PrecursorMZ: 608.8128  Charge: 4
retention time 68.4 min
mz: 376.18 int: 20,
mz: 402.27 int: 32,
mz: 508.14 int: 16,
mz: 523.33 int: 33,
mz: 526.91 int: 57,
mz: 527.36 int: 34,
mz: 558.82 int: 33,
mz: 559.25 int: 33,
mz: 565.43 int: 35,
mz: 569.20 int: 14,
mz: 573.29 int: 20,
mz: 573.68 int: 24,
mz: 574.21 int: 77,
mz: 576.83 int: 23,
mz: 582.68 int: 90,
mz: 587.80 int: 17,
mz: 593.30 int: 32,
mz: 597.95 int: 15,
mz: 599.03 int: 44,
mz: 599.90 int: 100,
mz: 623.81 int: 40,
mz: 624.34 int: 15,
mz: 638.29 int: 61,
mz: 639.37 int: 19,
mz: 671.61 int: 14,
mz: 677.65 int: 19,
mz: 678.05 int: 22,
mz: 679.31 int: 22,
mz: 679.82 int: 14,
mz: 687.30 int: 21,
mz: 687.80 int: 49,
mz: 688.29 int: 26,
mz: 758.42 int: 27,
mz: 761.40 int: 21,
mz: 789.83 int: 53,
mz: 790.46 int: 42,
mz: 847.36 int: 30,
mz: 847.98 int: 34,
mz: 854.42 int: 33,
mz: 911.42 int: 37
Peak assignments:
402.27 → y4
574.21 → y6 +GD
687.30 → y7 +I
758.42 → y8 +A
573.68 → y11(2+) +HIH
623.81 → y12(2+) +T
687.80 → y13(2+) +Q
761.40 → y14(2+) +F
508.14 → y14(3+)
789.83 → y15(2+) +G
847.36 → y16(2+) +D
565.43 → y16(3+)
599.03 → y17(3+) +T
376.18 → b1 +[TMTpro]-A
523.33 → b2 +F
638.29 → b3 +D
854.42 → b5 +TD
911.42 → b6 +G
639.37 → b3+i
Candidate: [TMTpro]-AFDTDGFQTHIHAIGDAGVR
Conf.: confident
Mods: a TMTpro tag on the N-terminus | Calculated mass: 2431.2205 Da | Precursor mass error: +0.7 ppm | Explained intensity: 50% | Organism: Streptomyces formicae | Measured neutral mass: 2431.222 Da

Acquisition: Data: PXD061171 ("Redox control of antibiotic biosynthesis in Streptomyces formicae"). Organism(s): Streptomyces formicae. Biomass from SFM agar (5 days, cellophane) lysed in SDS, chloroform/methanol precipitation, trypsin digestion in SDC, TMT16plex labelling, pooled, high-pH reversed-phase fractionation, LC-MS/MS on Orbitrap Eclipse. The peptides come from proteins digested with trypsin. Which instrument and fragmentation? Orbitrap Eclipse and CID. Low-resolution MS/MS; allow 0.5 m/z on fragment masses.